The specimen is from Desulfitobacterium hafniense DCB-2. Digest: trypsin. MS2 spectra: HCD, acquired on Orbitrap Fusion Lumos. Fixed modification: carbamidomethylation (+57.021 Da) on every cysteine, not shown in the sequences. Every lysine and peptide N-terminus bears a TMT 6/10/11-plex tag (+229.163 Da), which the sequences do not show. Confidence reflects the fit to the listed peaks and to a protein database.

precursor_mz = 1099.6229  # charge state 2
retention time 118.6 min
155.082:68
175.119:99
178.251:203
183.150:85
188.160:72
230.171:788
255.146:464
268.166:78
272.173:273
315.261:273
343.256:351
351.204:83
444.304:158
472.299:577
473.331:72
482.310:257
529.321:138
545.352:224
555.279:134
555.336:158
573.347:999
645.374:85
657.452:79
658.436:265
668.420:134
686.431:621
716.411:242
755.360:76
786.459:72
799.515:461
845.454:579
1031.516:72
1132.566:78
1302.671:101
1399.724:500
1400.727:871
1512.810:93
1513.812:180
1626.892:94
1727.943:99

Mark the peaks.
m/z 175.119: y1
m/z 272.173: y2
m/z 482.310: y4
m/z 645.374: y5
m/z 716.411: y6
m/z 845.454: y7
m/z 1031.516: y9
m/z 1132.566: y10
m/z 1302.671: y12
m/z 1399.724: y13
m/z 1512.810: y14
m/z 343.256: b1
m/z 472.299: b2
m/z 573.347: b3
m/z 686.431: b4
m/z 799.515: b5
m/z 255.146: y2-17
m/z 555.336: b3-18
m/z 668.420: b4-18
m/z 315.261: a1
m/z 444.304: a2
m/z 545.352: a3
m/z 658.436: a4
m/z 155.082: internal-PG
m/z 268.166: internal-LPG
m/z 555.279: internal-PGLTAD
m/z 230.171: cleaved tag

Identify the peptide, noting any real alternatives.
LETILPGLTADEAYPIPR [0.99]

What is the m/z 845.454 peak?
That's y7 at m/z 845.454, in other words the last 7 residues (EAYPIPR), charge 1+.